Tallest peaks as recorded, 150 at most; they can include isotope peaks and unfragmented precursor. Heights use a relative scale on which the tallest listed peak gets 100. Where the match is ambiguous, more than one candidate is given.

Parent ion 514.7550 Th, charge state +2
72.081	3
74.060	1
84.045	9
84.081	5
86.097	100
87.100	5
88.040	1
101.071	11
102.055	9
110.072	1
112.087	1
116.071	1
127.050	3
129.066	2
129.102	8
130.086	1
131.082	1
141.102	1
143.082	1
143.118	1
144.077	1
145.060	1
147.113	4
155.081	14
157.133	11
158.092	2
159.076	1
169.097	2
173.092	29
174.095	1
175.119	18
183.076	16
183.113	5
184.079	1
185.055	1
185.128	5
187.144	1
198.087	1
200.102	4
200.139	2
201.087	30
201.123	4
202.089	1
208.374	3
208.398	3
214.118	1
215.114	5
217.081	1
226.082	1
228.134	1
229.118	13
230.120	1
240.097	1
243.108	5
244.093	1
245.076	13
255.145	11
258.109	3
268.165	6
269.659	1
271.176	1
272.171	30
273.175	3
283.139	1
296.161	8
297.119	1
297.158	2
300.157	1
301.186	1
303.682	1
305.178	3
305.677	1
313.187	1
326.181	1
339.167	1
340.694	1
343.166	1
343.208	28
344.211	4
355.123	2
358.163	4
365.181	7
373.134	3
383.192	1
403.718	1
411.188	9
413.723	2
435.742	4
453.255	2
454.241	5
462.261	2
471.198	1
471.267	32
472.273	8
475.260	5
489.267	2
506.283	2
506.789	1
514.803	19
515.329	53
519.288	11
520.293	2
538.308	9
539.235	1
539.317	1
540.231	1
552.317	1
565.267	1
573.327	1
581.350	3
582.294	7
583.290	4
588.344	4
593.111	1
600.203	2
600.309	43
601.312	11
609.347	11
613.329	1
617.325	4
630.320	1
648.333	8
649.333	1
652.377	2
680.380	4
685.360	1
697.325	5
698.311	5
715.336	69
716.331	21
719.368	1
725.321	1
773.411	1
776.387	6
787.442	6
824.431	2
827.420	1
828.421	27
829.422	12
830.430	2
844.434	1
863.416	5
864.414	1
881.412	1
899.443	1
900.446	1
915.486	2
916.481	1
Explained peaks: 175.12: y1; 272.17: y2; 343.21: y3; 471.27: y4; 600.31: y5; 715.34: y6; 828.42: y7; 201.09: b2; 158.09: y1-NH3; 255.15: y2-NH3; 326.18: y3-NH3; 453.26: y4-H2O; 454.24: y4-NH3; 582.29: y5-H2O; 697.33: y6-H2O; 698.31: y6-NH3; 183.08: b2-H2O; 296.16: b3-H2O; 411.19: b4-H2O; 540.23: b5-H2O; 102.06: a1; 173.09: a2; 141.10: int AP-CO; 169.10: int AP; 200.10: int QA; 201.12: int LD-CO; 217.08: int DE-CO; 229.12: int LD; 240.10: int EQ-H2O; 245.08: int DE; 258.11: int EQ; 297.16: int QAP; 300.16: int ALD; 355.12: int DEQ-H2O; 358.16: int LDE; 373.13: int DEQ; 84.05: Imm-E-H2O; 86.10: Imm-L/I; 88.04: Imm-D; 101.07: Imm-Q; 112.09: Imm-R-NH3; 87.10: Imm-L/I M+1; 174.10: a2 M+1; 184.08: b2-H2O M+1; 202.09: b2 M+1; 230.12: int LD M+1; 273.18: y2 M+1; 344.21: y3 M+1; 472.27: y4 M+1; 601.31: y5 M+1; 829.42: y7 M+1; 830.43: y7 M+2
Top hit: EALDEQAPR
Match confidence: 99%
Other candidates: n/a
Modified residues: none; Molecular formula: C42H69N13O17; Theoretical neutral mass: 1027.4934 Da; Intensity explained: 63%; Cleavages seen: 7 of 8; Precursor neutral mass: 1027.495 Da
Likely also present: IAQVQDQVK [z=2] - 147.11: y1; 185.13: b2; 313.19: b3; 489.27: y4; 617.33: y5; 915.49: y8

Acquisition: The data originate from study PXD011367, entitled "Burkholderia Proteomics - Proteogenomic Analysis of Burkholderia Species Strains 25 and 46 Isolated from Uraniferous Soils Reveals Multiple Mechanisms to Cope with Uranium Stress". Species sampled: Burkholderia sp. H5.7(2011). Sample details: strain: SRS-46; genome: SAMN08567954; material: cells; treatment: uranyl nitrate; dose: 1000 µM uranium; time: 1 day; medium: 4 M medium with 0.04% yeast extract. The proteins had been digested by trypsin. MS/MS acquired on Q Exactive.